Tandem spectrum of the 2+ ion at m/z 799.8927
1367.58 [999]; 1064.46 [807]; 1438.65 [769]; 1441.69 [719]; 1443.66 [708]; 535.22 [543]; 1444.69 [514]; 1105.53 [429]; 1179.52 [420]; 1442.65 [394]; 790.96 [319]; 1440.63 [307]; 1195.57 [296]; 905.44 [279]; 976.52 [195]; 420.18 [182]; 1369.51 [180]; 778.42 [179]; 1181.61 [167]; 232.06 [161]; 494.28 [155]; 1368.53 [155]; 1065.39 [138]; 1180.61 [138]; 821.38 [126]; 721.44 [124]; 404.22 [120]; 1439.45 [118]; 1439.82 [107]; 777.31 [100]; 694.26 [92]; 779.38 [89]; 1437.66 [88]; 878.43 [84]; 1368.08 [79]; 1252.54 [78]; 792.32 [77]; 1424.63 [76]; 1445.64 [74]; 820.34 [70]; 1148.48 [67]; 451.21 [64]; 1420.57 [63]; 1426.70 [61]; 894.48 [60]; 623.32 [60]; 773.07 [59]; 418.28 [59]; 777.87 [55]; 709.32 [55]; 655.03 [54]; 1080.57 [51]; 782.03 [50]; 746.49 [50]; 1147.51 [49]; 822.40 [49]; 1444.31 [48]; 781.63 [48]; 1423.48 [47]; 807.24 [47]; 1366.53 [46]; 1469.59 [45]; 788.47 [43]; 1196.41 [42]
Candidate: [+304.2071]-DDWALAEFDGR
Conf.: 0.99
Chemical formula: C65[13C]7H104N16[15N]2O23
Calculated mass: 1597.7697 Da
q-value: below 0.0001
Protein: 1,4-alpha-glucan branching enzyme GlgB (glgB, A0A291QGH9)
Residues: 469-479
Protein's organism: Streptomyces formicae
Measured neutral mass: 1597.771 Da
Order not fixed by the main ion series: none
Fragment annotation: 232.06 y2 | 404.22 y7++ | 420.18 b1 | 494.28 y4 | 535.22 b2 | 623.32 y5 | 694.26 y6 | 721.44 b3 | 790.96 prec-H2O++ | 792.32 b4 | 807.24 y7 | 878.43 y8 | 905.44 b5 | 976.52 b6 | 1064.46 y9 | 1065.39 y9 M+1 | 1105.53 b7 | 1179.52 y10 | 1180.61 y10 M+1 | 1252.54 b8 | 1367.58 b9 | 1424.63 b10

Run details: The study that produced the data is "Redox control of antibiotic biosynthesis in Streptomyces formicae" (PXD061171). Species of origin: Streptomyces formicae. The study examines how the formicamycin biosynthetic gene cluster in Streptomyces formicae is regulated by its pathway-specific regulators, including the redox-sensitive MarR-family repressor ForJ. Whole-cell proteomics compared wild type with a forJ deletion mutant grown on solid medium, using TMT16plex multiplexing with high-pH reversed-phase fractionation. Conditions of this sample: material: whole-cell biomass; medium: SFM agar; time: 5 days growth. Proteolysis: trypsin. Instrument: Orbitrap Eclipse; fragmentation: CID. The fragment scans are low resolution (about ±0.5 m/z).